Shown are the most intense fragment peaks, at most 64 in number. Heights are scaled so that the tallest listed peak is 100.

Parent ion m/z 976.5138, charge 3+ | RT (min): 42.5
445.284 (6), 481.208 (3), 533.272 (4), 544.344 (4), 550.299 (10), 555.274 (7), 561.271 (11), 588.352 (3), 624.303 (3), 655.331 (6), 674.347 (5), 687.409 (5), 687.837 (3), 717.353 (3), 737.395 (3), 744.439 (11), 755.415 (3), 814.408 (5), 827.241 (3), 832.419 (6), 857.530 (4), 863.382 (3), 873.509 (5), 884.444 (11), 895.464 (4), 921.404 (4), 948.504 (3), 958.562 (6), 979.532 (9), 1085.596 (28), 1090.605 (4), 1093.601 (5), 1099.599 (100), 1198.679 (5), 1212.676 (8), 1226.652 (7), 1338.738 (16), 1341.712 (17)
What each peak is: y10 (1099.599); y12 (1341.712); b5 (561.271); y10++ (550.299); y11 (1212.676); int(PQLTD) (555.274); int(PESVE[Methyl]V) (655.331); y4 (445.284); b8 (832.419); b6 (674.347); y6 (687.409); y8 (873.509); b8-H2O (814.408); y5 (544.344); a5 (533.272)
Suggested sequence: FEQGVIGTPQLTDSIEIPESVE[Methyl]VLGQK - 40%

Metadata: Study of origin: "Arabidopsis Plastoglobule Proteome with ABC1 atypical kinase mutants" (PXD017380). The biological material was derived from Arabidopsis thaliana. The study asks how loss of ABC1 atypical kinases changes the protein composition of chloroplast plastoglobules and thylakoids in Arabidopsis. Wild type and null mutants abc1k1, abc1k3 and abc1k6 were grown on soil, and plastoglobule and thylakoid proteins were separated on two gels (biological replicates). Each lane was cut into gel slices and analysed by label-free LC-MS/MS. Sample conditions: strain: Col-0; time: 2.5 weeks growth; medium: soil, 16 hour photoperiod. Digested with trypsin. The mass spectrometer used for acquisition was Q Exactive.